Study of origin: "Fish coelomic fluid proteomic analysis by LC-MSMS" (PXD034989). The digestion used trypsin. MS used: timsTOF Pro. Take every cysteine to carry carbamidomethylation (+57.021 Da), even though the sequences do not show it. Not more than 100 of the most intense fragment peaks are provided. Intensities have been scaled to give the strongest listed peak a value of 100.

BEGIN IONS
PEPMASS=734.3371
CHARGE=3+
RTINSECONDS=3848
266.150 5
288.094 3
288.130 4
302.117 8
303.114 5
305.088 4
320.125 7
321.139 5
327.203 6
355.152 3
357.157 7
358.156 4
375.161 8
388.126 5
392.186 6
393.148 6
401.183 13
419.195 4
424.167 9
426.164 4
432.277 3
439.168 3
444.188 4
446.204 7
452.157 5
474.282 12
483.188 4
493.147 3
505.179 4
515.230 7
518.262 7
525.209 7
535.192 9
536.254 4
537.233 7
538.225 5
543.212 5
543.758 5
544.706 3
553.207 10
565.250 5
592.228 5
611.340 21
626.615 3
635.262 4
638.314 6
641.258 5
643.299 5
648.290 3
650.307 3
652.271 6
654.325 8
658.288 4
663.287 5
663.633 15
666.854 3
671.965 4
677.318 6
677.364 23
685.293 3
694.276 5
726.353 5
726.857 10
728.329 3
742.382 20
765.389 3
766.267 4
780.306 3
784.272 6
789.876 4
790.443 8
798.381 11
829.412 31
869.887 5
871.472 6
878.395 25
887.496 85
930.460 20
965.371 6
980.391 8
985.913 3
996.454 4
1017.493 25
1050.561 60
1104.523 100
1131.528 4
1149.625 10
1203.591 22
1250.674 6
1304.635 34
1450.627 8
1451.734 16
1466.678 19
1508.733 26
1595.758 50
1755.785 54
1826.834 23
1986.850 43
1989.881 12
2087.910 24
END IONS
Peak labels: 474.282 (y3), 611.340 (y4), 742.382 (y5), 829.412 (y6), 930.460 (y7), 1017.493 (y8), 1104.523 (y9), 1203.591 (y10), 1304.635 (y11), 726.353 (y12 2+), 1508.733 (y13), 1595.758 (y14), 798.381 (y14 2+), 1755.785 (y15), 878.395 (y15 2+), 1826.834 (y16), 1986.850 (y17), 2087.910 (y18), 446.204 (b4), 543.758 (y9-H2O 2+), 789.876 (y14-NH3 2+), 869.887 (y15-NH3 2+), 357.157 (b3-H2O), 980.391 (b9-H2O), 728.329 (precursor-H2O 3+), 305.088 (internal-CSG), 452.157 (internal-CSGF)
Sequence: LTCACSGFTVSSTSMHWIR (0.99)
Monoisotopic mass: 2199.9864 Da | Bonds covered: 16 of 18 | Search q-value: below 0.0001 | Stretches of unproven order: W17-R19
Probable co-eluting peptide: M(ox)ATVYPLPIYER (2+), giving 320.125 (b3), 419.195 (b4), 677.364 (y5), 790.443 (y6), 887.496 (y7), 1050.561 (y8), 1149.625 (y9), 1250.674 (y10)